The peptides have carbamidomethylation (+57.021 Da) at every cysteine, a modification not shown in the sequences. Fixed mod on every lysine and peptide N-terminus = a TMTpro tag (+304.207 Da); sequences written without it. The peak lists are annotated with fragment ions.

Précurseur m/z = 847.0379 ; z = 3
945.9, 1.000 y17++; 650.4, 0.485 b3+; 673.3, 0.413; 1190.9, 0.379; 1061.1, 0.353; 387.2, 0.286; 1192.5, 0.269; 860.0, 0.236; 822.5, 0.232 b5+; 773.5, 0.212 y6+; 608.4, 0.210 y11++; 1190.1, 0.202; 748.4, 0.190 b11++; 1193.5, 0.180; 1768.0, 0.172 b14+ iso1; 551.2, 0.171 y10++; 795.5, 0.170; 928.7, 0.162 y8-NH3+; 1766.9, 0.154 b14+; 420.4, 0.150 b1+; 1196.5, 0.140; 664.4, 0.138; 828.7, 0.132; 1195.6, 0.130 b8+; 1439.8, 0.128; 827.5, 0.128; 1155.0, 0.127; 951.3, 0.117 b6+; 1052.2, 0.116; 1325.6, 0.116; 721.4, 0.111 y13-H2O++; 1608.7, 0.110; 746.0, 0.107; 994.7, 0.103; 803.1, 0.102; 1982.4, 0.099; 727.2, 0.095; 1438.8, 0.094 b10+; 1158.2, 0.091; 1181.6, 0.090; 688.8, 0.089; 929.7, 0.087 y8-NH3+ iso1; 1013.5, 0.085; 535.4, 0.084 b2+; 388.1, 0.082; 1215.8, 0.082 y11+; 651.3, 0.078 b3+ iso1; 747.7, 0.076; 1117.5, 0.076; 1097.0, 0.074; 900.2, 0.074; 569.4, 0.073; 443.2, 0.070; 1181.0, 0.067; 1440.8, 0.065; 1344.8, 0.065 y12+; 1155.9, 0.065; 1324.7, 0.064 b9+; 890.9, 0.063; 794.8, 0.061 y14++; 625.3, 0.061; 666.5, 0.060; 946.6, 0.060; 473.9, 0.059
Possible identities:
#1 DDDGDEEDENGVGDAELRER (prob. 0.99)
Elemental formula: C93[13C]7H156N28[15N]2O47
Calculated monoisotopic mass: 2538.0915 Da
Precursor mass error: +0.2 ppm
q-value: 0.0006
Species: Homo sapiens
Measured neutral mass: 2538.092 Da

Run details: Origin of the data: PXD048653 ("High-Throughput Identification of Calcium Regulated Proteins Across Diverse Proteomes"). The material is from Homo sapiens. The proteins had been digested by trypsin. Instrument: Orbitrap Eclipse; fragmentation: CID. Expect fragment mass errors of up to 0.5 m/z.